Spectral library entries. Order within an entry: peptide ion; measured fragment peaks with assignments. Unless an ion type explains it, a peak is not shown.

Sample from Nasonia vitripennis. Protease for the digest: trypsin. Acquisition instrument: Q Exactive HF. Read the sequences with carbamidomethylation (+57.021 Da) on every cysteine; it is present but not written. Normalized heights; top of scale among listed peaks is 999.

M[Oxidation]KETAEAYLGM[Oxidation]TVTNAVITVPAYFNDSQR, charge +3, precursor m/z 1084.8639
276.136 21 b2
287.134 28 int(TNA)
390.209 50 y3
549.253 47 y9^2+
706.312 37 b6
766.342 40 y6
777.345 44 b7
863.388 32 b16-H2O^2+
872.399 117 b16^2+
913.427 24 b17-NH3^2+
921.931 25 b17^2+
922.430 37 b17^2+ M+1
929.406 50 y7
940.405 51 b8
1000.444 31 y8
1020.496 38 b19-NH3^2+
1053.489 79 b9
1080.476 37 y9-NH3
1097.499 999 y9
1196.566 107 y10
1297.617 221 y11
1410.699 186 y12
1509.774 67 y13
Conf.: 0.90